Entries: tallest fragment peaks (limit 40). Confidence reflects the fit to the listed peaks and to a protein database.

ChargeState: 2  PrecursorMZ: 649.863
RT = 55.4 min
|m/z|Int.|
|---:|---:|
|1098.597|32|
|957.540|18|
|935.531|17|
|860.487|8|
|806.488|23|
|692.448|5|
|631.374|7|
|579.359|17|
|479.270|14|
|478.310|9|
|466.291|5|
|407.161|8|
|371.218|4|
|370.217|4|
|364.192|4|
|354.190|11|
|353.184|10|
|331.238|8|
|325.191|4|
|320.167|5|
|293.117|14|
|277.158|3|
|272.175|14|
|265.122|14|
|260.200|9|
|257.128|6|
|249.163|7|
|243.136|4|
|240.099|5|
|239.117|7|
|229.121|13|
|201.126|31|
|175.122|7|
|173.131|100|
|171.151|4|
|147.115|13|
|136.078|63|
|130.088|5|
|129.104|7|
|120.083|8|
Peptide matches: {"SIYENITFALK": "very strong, 99%"}
Modified residues: none | Explained intensity: 74% | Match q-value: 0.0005
Annotated peaks: a2 173.131 | Imm-Y 136.078 | y9 1098.597 | b2 201.126 | y7 806.488 | y5 579.359 | y8 935.531 | int. YE 293.117 | int. YE-CO 265.122 | y1 147.115 | y4 478.310 | y2 260.200 | int. YEN 407.161 | Imm-F 120.083 | y3 331.238 | y1-H2O 129.104 | int. IY-CO 249.163 | y6 692.448 | y1-NH3 130.088 | int. TFA 320.167 | b3 364.192 | int. IY 277.158

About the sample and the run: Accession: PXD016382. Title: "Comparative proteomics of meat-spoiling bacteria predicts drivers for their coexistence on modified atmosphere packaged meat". Sample details: material: bacterial cells; medium: meat simulation medium; time: exponential growth phase. Digested with trypsin. Instrument: Q Exactive HF-X, HCD.